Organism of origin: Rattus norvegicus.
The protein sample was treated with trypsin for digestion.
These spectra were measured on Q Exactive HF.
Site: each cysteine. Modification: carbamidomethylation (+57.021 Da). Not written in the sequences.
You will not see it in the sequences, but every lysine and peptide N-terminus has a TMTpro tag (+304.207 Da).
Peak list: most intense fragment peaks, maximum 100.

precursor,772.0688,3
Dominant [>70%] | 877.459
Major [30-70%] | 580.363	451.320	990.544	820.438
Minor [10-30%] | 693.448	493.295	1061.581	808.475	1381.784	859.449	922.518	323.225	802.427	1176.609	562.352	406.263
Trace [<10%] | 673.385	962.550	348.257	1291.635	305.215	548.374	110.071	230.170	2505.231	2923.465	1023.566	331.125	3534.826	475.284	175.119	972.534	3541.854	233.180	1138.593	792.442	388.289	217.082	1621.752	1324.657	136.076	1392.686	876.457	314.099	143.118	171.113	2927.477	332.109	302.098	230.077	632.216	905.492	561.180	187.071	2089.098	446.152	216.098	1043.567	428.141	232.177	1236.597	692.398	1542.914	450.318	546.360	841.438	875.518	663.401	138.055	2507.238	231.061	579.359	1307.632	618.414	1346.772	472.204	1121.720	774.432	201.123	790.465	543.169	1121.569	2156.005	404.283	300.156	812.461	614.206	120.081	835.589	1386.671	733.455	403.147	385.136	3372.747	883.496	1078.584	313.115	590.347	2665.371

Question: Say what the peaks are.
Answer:
* 451.32 = y1
* 580.36 = y2
* 693.45 = y3
* 808.48 = y4
* 922.52 = y5
* 1023.57 = y6
* 1138.59 = y7
* 1324.66 = y9
* 406.26 = b1
* 493.30 = b2
* 590.35 = b3
* 820.44 = b5
* 877.46 = b6
* 990.54 = b7
* 1061.58 = b8
* 1176.61 = b9
* 1291.64 = b10
* 1392.69 = b11
* 1621.75 = b13
* 790.47 = y4-H2O
* 905.49 = y5-NH3
* 1121.57 = y7-NH3
* 1236.60 = y8-NH3
* 1307.63 = y9-NH3
* 475.28 = b2-H2O
* 673.39 = b4-H2O
* 802.43 = b5-H2O
* 859.45 = b6-H2O
* 972.53 = b7-H2O
* 1043.57 = b8-H2O
* 562.35 = a3
* 792.44 = a5
* 962.55 = a7
* 143.12 = internal GL-CO
* 171.11 = internal GL
* 187.07 = internal EG
* 216.10 = internal TN
* 217.08 = internal N(+0.98)T
* 230.08 = internal ND
* 231.06 = internal DN(+0.98)
* 300.16 = internal EGL
* 302.10 = internal ADN(+0.98)
* 313.12 = internal N(+0.98)TN-H2O
* 314.10 = internal DN(+0.98)T-H2O
* 331.13 = internal N(+0.98)TN
* 332.11 = internal DN(+0.98)T
* 403.15 = internal ADN(+0.98)T
* 446.15 = internal DN(+0.98)TN
* 472.20 = internal NDLE
* 305.22 = cleaved tag

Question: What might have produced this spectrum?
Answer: TSPTEGLADN(+0.98)TNDLEK [0.99]